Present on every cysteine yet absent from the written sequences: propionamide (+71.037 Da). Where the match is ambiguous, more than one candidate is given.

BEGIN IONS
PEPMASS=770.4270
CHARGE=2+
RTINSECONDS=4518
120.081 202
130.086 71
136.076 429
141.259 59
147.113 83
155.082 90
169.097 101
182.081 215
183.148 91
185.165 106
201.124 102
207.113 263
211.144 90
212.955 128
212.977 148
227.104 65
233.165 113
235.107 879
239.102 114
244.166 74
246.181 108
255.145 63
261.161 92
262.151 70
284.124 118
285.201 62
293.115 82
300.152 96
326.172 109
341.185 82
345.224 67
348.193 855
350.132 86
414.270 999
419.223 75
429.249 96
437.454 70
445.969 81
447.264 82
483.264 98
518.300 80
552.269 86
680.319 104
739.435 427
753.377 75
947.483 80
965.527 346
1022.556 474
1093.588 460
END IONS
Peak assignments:
| m/z | ion |
|---|---|
| 147.113 | y1 +K |
| 246.181 | y2 +V |
| 414.270 | y4 +PA |
| 739.435 | y7 +PLD |
| 965.527 | y9 +PE |
| 483.264 | y9++ |
| 1022.556 | y10 +G |
| 1093.588 | y11 +A |
| 235.107 | b2 +SF |
| 348.193 | b3 +L |
| 447.264 | b4 +V |
| 518.300 | b5 +A |
| 130.086 | y1-NH3 |
| 429.249 | b4-H2O |
| 207.113 | a2 |
| 155.082 | internal-GP |
| 169.097 | internal-PA |
| 183.148 | internal-PL-CO |
| 211.144 | internal-PL |
| 227.104 | internal-PE |
| 233.165 | internal-FL-CO |
| 261.161 | internal-FL |
| 284.124 | internal-GPE |
| 326.172 | internal-PLD |
| 552.269 | internal-PEPLD |
| 120.081 | imm. F |
Leading candidate: SFLVAGPEPLDPAVK, very strong, 99%
Modified residues: none
Mass error: +3.2 ppm
Explained intensity: 72%
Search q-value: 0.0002
Source protein: Haloacid dehalogenase-like hydrolase domain-containing protein 3 (HDHD3, Q5E9D6)
Organism: Bos taurus
Measured neutral mass: 1538.839 Da
Peptide ends: one end was not made by the enzyme

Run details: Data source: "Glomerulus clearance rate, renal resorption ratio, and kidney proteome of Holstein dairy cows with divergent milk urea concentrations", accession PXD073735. Source species: Bos taurus. Experimental condition: strain: German Holstein; material: kidney cortex and medulla; medium: total mixed ration, 15% crude protein. Peptides were produced with trypsin as the protease. For these measurements the instrument was Q Exactive HF.